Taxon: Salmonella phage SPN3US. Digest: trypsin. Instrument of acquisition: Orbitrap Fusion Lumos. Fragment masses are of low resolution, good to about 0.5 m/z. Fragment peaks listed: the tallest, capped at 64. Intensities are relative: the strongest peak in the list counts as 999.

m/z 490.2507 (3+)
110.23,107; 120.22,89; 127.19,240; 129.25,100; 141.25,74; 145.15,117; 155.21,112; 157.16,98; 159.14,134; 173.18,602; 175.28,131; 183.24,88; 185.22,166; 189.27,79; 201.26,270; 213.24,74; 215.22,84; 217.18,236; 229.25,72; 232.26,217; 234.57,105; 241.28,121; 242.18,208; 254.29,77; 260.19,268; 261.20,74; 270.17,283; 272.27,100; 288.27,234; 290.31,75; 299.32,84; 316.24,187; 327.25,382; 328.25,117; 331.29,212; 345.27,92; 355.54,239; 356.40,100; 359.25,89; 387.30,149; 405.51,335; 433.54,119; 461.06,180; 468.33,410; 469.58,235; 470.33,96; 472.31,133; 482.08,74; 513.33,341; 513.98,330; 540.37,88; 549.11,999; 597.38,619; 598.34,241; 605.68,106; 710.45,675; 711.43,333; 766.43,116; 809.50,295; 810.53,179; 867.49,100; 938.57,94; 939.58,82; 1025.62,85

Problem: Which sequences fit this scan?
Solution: GDSLASEVIEHVGR (0.99)

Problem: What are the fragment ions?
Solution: 175.28: y1; 232.26: y2; 331.29: y3; 468.33: y4; 597.38: y5; 299.32: y5²⁺; 710.45: y6; 809.50: y7; 405.51: y7²⁺; 938.57: y8; 1025.62: y9; 549.11: y10²⁺; 605.68: y11²⁺; 173.18: b2; 260.19: b3; 157.16: y1-H2O; 215.22: y2-NH3; 290.31: y5-H2O²⁺; 242.18: b3-H2O; 145.15: a2; 345.27: a4; 513.33: y9²⁺ or b6-H2O; 110.23: H immonium; 598.34: y5 isotope; 711.43: y6 isotope; 810.53: y7 isotope

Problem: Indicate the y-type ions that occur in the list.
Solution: y1, y2, y3, y4, y5, y6, y7, y8, y9, y10 and y11.

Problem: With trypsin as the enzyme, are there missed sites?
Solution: Missed sites: 0.